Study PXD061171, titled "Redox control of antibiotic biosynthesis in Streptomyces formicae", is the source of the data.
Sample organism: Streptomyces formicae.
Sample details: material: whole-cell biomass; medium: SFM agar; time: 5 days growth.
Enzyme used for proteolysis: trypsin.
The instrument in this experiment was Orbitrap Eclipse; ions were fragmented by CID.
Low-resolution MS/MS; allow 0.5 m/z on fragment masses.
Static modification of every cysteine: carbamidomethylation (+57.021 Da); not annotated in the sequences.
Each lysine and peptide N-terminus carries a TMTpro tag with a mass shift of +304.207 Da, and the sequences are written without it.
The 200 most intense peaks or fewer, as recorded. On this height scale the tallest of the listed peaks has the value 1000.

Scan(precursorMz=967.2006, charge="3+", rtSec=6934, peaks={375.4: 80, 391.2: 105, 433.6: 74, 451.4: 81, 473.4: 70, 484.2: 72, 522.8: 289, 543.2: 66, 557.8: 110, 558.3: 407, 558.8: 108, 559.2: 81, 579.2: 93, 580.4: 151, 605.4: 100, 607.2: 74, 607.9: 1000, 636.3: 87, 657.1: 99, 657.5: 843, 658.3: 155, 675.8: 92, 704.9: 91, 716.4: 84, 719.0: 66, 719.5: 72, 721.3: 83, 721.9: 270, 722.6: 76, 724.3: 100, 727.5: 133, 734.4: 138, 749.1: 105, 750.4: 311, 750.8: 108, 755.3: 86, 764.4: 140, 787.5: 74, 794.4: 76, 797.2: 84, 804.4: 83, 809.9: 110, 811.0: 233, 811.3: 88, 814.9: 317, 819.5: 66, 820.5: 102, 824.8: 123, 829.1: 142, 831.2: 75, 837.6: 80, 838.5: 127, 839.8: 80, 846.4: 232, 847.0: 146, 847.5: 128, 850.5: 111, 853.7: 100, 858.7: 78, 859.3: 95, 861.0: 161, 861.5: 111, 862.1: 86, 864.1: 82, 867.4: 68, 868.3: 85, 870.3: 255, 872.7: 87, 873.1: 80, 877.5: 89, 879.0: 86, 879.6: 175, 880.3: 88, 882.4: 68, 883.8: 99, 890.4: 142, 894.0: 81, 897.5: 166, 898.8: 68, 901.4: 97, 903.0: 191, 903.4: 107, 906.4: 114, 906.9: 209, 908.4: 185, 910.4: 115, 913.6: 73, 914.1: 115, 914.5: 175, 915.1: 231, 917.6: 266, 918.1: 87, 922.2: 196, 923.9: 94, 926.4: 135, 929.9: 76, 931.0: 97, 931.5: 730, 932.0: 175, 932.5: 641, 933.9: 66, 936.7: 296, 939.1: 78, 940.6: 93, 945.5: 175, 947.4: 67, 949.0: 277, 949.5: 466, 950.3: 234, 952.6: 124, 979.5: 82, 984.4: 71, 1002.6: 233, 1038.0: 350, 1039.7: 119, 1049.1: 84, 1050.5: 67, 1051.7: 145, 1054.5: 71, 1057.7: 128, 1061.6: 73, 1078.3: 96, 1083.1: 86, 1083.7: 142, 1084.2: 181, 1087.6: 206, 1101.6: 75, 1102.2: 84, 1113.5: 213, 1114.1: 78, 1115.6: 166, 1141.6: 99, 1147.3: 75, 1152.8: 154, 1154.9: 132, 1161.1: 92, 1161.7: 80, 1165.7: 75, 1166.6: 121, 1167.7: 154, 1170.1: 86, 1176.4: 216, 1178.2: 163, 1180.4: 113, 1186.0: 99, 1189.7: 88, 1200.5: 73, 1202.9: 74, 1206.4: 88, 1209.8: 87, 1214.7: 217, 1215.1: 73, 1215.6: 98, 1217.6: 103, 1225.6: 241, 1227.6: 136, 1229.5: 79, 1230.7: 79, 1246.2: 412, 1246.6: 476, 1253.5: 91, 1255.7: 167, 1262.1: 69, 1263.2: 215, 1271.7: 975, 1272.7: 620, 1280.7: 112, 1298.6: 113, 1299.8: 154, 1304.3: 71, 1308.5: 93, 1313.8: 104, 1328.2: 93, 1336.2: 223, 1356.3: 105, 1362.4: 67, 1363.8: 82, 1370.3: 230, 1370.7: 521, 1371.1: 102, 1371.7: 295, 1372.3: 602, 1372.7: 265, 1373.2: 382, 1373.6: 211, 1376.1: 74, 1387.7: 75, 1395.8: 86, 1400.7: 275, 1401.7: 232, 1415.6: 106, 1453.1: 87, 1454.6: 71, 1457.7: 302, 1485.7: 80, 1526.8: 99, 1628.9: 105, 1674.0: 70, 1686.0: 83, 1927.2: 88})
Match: IVAEEVVAVVEGEPVDLIETLSER
Certainty: 0.90
Not ruled out: nothing close
PTMs: only the fixed ones; Elemental formula: C122[13C]7H216N28[15N]2O44; Precursor mass error: +1.3 ppm; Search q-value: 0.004; Species: Streptomyces formicae; Observed mass: 2898.580 Da; Peptide ends: one end was not made by the enzyme; Residues the ladder does not order: I1-E5, V7-A8, P14-I18, T20-L21, S22-R24
Annotated peaks: 391.2 [y3+] | 558.3 [b8++] | 605.4 [y5+] | 607.9 [b9++] | 657.5 [b10++] | 734.4 [y6+] | 750.4 [b12++] | 814.9 [b13++] | 846.4 [b5+] | 945.5 [b6+] | 1115.6 [b8+] | 1214.7 [b9+] | 1246.2 [b21-H2O++] | 1271.7 [y11+] | 1272.7 [y11+ iso1] | 1313.8 [b10+] | 1400.7 [y12+] | 1401.7 [y12+ iso1] | 1457.7 [y13+] | 1628.9 [b13+]